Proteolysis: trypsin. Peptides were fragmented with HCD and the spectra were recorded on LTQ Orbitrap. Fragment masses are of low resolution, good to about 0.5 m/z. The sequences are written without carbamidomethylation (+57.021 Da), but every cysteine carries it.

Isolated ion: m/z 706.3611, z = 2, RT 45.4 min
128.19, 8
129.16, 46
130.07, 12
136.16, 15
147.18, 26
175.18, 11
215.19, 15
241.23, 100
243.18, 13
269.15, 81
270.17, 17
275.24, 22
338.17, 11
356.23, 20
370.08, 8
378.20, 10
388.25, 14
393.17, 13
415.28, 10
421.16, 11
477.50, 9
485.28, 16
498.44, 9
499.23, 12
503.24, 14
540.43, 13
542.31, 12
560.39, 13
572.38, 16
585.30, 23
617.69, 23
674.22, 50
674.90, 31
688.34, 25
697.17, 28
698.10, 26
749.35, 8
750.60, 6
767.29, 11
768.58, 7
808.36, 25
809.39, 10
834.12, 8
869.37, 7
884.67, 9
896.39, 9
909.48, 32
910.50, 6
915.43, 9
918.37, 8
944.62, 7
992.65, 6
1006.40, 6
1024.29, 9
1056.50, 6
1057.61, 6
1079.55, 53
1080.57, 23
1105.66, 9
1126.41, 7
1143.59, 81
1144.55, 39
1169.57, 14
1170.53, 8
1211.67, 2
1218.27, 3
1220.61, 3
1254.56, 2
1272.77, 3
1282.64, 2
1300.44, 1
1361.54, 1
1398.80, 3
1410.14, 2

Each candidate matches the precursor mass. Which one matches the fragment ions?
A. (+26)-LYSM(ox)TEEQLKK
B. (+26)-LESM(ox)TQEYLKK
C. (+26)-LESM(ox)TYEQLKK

C - (+26)-LESM(ox)TYEQLKK. Counting the matched b and y ions gives 7 for A, 13 for B and 15 for C.

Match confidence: probable
Peaks accounted for: 241.23 is a2, 269.15 is b2, 1143.59 is y9, 129.16 is y1-H2O, 1144.55 is y9 M+1, 909.48 is y7, 697.17 is precursor-H2O 2+, 147.18 is y1, 808.36 is y6, 275.24 is y2, 356.23 is b3, 572.38 is y9 2+, 485.28 is b4-H2O, 136.16 is immonium Y, 388.25 is y3, 503.24 is b4, 338.17 is b3-H2O, 767.29 is b6, 809.39 is y6 M+1, 498.44 is y4-H2O, 896.39 is b7, 749.35 is b6-H2O, 1126.41 is y9-NH3, 910.50 is y7 M+1, 1006.40 is b8-H2O, 1056.50 is y8, 1272.77 is y10, 1254.56 is y10-H2O